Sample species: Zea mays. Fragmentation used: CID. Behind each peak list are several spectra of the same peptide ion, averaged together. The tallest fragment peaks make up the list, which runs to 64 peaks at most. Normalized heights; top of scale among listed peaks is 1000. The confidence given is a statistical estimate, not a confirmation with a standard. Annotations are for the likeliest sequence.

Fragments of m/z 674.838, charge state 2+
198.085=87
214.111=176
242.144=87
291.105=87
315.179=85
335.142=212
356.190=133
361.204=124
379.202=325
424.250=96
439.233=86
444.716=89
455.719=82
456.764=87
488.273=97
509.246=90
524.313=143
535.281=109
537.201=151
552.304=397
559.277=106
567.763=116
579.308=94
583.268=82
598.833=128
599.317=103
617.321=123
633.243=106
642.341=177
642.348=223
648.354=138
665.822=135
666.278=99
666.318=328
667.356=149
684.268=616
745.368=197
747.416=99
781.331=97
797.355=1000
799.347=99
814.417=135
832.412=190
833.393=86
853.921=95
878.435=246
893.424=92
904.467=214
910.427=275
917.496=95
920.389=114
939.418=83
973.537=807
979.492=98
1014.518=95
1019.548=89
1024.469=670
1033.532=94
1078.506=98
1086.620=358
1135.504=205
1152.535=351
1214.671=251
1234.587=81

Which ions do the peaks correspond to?
335.142 y2; 537.201 y4; 684.268 y5; 797.355 y6; 910.427 y7; 455.719 y7²⁺; 1024.469 y8; 1152.535 y9; 439.233 b4; 552.304 b5; 1014.518 b9; 893.424 y7-NH3; 1135.504 y9-NH3; 567.763 y9-H2O²⁺; 1234.587 y10-NH3; 535.281 b5-NH3; 648.354 b6-NH3; 524.313 a5; 665.822 precursor-H2O²⁺; 666.318 precursor-NH3²⁺; 356.190 internal QNL; 488.273 internal NLLF

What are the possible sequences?
PVQNLLFSDC(+57.02)R
P(correct): 99%